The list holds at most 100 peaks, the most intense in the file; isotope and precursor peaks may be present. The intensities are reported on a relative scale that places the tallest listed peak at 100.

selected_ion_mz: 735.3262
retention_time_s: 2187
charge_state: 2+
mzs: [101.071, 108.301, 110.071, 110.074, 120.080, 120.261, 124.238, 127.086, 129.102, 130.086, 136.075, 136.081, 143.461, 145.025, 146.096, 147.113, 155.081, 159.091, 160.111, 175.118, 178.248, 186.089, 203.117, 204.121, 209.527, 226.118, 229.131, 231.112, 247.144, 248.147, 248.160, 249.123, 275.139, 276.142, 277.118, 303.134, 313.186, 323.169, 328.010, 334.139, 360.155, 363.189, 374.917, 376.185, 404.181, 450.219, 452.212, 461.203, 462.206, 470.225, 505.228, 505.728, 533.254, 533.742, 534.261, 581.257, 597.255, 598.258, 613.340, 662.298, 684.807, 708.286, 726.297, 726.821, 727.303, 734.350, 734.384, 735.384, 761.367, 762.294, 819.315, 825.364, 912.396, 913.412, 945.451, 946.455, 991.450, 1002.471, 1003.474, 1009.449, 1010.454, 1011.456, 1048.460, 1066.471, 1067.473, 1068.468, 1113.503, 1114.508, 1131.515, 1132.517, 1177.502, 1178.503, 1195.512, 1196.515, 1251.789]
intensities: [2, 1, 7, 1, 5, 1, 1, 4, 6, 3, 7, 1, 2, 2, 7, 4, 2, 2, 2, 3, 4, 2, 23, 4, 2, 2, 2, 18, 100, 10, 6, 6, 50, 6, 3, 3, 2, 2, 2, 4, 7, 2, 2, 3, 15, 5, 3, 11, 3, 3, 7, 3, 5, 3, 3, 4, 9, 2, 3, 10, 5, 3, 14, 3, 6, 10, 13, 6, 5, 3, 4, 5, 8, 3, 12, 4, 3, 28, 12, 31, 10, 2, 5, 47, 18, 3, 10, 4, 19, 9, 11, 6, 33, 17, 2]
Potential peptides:
#1 [+26.0157]-TFEGPSVEM[+15.9949]SDTK [75%]
Neutral mass: 1468.638 Da
Fragment annotation: y1 = 147.113, y2 = 248.160, y3 = 363.189, y4 = 450.219, y5 = 597.255, y6 = 726.297, y7 = 825.364, y8 = 912.396, y9 = 1009.449, y9²⁺ = 505.228, y10 = 1066.471, y10²⁺ = 533.742, y11 = 1195.512, b2 = 275.139, b3 = 404.181, b4 = 461.203, y1-H2O = 129.102, y1-NH3 = 130.086, y5-CH4SO = 533.254, y6-CH4SO = 662.298, y6-H2O = 708.286, y7-CH4SO = 761.367, y9-CH4SO = 945.451, y10-CH4SO = 1002.471, y10-H2O = 1048.460, y11-CH4SO = 1131.515, y11-H2O = 1177.502, a2 = 247.144, a3 = 376.185, internal GP-CO = 127.086, internal GP = 155.081, internal FE-CO = 249.123, internal FE = 277.118, internal FEG = 334.139, imm F = 120.080, a2+i = 248.147, b2+i = 276.142, b4+i = 462.206, y9²⁺+i = 505.728, y5-CH4SO+i = 534.261, y5+i = 598.258, y6+i = 727.303, y9-CH4SO+i = 946.455, y10-CH4SO+i = 1003.474, y9+i = 1010.454, y9+2i = 1011.456, y10+i = 1067.473, y10+2i = 1068.468, y11-CH4SO+i = 1132.517, y11-H2O+i = 1178.503, y11+i = 1196.515

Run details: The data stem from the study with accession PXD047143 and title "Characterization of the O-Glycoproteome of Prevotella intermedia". The analysed material came from Prevotella intermedia ATCC 25611 = DSM 20706. Sample details: strain: ATCC 25611. Enzymatic digestion was performed using trypsin. Instrument used: Orbitrap Fusion Lumos.